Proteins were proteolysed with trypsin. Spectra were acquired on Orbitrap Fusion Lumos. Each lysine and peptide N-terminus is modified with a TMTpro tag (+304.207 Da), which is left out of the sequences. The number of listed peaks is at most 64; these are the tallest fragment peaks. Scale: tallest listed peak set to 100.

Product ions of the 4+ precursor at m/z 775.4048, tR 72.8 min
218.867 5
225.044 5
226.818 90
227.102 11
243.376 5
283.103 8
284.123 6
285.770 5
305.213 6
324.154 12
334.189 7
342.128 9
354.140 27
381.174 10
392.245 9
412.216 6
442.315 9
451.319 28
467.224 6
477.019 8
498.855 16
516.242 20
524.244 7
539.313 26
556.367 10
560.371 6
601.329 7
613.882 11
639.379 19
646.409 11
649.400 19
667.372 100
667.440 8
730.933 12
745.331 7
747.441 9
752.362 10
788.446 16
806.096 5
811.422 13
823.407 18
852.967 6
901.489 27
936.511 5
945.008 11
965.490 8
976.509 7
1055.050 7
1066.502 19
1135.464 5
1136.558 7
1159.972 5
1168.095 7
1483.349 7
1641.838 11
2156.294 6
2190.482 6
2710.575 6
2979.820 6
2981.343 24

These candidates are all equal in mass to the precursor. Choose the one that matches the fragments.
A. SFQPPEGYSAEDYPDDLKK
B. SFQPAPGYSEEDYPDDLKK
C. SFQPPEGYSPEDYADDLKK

Pick C, SFQPPEGYSPEDYADDLKK.

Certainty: high
Fragment annotation: {"451.319": "y_1 +K", "442.315": "y_2²⁺ +K", "498.855": "y_3²⁺ +L", "556.367": "y_4²⁺ +D", "613.882": "y_5²⁺ +D", "649.400": "y_6²⁺ +A", "730.933": "y_7²⁺ +Y", "788.446": "y_8²⁺ +D", "852.967": "y_9²⁺ +E", "901.489": "y_10²⁺ +P", "601.329": "y_10³⁺", "945.008": "y_11²⁺ +S", "1055.050": "y_13²⁺ +GY", "1168.095": "y_15²⁺ +PE", "811.422": "y_16³⁺ +P", "392.245": "b_1 +S", "539.313": "b_2 +F", "667.372": "b_3 +Q", "639.379": "a_3", "227.102": "int PE", "284.123": "int PEG", "324.154": "int PPE", "342.128": "int PED", "381.174": "int PPEG", "305.213": "intact tag"}